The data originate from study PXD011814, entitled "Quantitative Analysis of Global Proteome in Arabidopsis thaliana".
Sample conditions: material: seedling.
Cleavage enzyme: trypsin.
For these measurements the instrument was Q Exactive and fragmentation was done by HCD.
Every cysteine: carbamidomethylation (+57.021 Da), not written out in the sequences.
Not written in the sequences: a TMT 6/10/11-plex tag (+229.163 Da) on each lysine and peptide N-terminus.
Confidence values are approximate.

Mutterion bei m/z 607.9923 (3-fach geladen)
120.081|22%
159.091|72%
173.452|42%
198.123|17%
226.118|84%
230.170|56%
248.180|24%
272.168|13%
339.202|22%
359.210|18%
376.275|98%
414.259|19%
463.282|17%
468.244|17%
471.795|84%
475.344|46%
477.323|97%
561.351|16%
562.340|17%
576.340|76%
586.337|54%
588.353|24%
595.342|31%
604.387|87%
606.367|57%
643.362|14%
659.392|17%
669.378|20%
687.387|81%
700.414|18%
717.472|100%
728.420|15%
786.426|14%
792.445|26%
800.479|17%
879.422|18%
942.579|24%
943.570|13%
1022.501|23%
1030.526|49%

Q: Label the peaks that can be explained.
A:
m/z 159.091: W immonium
m/z 230.170: intact tag
m/z 359.210: b1
m/z 376.275: y1
m/z 477.323: y2
m/z 586.337: b3
m/z 588.353: y3-H2O
m/z 606.367: y3
m/z 659.392: a4
m/z 669.378: b4-H2O
m/z 687.387: b4
m/z 792.445: y4
m/z 800.479: b5
m/z 1022.501: y6
m/z 1030.526: b7

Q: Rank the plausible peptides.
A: EINTLN[Deamidated]DWETK
Confidence in the match: 98%

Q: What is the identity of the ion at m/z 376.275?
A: Identity of m/z 376.275: y1 - the last residue (K), charge 1+.

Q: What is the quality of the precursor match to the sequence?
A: Using the theoretical m/z of 607.9927, one obtains an error of -0.6 ppm.

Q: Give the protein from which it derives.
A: Probable steroid-binding protein 3 (MP3, Q9SK39), residues 77 to 87.